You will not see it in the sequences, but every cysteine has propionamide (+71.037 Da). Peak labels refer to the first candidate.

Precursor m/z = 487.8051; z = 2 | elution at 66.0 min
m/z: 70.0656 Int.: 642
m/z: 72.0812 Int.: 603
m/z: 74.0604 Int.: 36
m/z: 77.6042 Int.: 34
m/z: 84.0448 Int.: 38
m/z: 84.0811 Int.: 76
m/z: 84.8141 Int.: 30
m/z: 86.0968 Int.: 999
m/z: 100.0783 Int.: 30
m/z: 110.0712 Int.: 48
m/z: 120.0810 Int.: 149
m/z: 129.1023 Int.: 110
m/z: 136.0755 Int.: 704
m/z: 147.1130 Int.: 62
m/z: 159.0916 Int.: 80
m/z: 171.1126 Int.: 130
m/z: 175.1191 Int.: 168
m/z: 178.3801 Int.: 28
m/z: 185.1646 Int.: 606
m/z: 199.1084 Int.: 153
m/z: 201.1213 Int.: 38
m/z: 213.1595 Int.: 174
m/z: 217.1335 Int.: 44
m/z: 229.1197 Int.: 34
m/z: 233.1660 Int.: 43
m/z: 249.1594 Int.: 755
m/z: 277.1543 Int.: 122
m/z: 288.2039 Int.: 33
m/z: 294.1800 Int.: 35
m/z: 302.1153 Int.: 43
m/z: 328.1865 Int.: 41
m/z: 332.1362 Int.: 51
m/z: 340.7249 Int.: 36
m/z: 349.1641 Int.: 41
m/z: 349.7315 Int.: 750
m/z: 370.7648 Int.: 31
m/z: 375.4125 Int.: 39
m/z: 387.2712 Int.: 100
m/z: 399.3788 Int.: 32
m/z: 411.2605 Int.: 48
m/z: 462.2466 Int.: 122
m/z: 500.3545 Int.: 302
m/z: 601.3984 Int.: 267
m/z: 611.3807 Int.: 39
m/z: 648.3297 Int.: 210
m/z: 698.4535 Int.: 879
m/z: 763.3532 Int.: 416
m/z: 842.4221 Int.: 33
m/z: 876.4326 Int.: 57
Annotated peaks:
70.0656	P immonium
72.0812	V immonium
74.0604	T immonium
86.0968	L/I immonium
136.0755	Y immonium
171.1126	internal-PT-CO
175.1191	y1+
199.1084	internal-PT
249.1594	a2+
277.1543	b2+
288.2039	y2+
340.7249	y6-H2O++
349.7315	y6++
387.2712	y3+
411.2605	internal-PTLV
500.3545	y4+
601.3984	y5+
698.4535	y6+
Suggested sequence: LYPTLVIR (99%)
Formula: C47H79N11O11
Calculated mass: 973.5961 Da
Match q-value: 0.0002
Probable second peptide in the scan: VLDWICR/2 at m/z 488.26, with b2+ 213.1595, b3+ 328.1865, y2+ 349.1641, y3+ 462.2466, y4+ 648.3297, y5+ 763.3532, y6+ 876.4326

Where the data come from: The analysed material came from Bos taurus. Digestion: trypsin. Instrument used: Q Exactive HF.